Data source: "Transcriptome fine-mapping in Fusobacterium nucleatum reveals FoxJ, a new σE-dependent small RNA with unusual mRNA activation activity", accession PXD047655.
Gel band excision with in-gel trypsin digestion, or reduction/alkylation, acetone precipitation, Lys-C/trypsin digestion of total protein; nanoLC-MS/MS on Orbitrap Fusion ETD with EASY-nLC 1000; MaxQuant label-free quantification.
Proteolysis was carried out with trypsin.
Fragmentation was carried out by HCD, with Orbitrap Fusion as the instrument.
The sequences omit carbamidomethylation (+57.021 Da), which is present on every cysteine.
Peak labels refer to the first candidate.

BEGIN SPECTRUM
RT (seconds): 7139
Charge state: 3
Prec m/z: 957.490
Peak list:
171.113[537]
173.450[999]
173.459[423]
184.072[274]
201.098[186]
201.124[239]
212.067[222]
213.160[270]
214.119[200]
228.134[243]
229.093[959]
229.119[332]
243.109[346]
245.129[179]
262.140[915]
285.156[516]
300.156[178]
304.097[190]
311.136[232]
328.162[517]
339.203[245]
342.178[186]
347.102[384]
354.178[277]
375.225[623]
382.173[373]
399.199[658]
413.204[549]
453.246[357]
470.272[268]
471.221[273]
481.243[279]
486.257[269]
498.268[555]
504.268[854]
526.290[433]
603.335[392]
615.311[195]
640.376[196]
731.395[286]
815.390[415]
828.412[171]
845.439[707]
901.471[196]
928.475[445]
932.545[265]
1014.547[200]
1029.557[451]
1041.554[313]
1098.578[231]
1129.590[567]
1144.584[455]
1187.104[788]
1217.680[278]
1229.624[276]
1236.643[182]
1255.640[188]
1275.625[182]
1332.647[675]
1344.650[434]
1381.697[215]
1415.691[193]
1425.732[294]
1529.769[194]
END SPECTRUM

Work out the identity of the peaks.
y2: 262.14
y3: 375.23
y4: 504.27
y5: 603.34
y6: 731.40
y7: 845.44
y9: 1029.56
y10: 1144.58
y11: 1275.63
y12: 1332.65
y18++: 1014.55
y20++: 1129.59
y21++: 1187.10
y22++: 1236.64
b2: 171.11
b3: 285.16
b4: 399.20
b5: 498.27
b13: 1425.73
y4-H2O: 486.26
y7-NH3: 828.41
b4-NH3: 382.17
b5-NH3: 481.24
a5: 470.27
internal-NN-CO: 201.10
internal-VE-CO: 201.12
internal-VN: 214.12
internal-LN: 228.13
internal-NN: 229.09
internal-VE: 229.12
internal-NQ: 243.11
internal-DAL: 300.16
internal-GMD: 304.10
internal-VNN: 328.16
internal-NQV: 342.18
internal-NQVE: 471.22

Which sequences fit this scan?
#1 AVNNVN[Deamidated]TEIREALLGMDALNQVEIDK (near certain)